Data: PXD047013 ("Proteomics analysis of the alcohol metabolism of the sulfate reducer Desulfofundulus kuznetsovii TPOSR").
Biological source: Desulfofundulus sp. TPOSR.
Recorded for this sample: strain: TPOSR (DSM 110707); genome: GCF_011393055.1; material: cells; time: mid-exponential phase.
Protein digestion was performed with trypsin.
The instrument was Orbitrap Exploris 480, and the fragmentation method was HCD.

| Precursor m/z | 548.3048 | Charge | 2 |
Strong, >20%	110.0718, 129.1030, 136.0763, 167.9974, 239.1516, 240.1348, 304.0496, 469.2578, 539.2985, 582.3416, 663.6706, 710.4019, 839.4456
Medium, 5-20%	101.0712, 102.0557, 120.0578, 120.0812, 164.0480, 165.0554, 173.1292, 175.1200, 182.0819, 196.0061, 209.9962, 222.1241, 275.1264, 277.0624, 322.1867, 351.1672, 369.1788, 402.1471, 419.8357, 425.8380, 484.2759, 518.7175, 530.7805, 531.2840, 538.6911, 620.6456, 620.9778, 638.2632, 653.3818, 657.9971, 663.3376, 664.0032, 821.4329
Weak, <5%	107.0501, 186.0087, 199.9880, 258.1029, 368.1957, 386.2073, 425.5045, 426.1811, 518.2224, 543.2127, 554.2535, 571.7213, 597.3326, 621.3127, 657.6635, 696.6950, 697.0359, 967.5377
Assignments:
* 101.07 = a1
* 102.06 = Imm-E
* 120.08 = Imm-F
* 175.12 = y1
* 239.15 = b2-H2O
* 240.13 = b2-NH3
* 322.19 = y2
* 368.20 = b3-H2O
* 369.18 = b3-NH3
* 386.21 = b3
* 469.26 = y3
* 484.28 = y8^2
* 539.30 = prec-H2O^2
* 582.34 = y4
* 653.38 = y5
* 710.40 = y6
* 821.43 = y7-H2O
* 839.45 = y7
* 967.54 = y8
Proposed peptide: QKEGALFFR
Probability: 99%
Not ruled out: none found
Modified residues: none
Formula: C51H78N14O13
Monoisotopic mass: 1094.5873 Da
Mass error: +7.1 ppm
Intensity explained: 48%
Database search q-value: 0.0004
Protein match: Putative adenylylsulfate reductase-associated electron transfer protein QmoB (SAMN02745219_03060, A0A1M6L585)
Protein positions: 358-366
Precursor neutral mass: 1094.595 Da
Order not fixed by the main ion series: none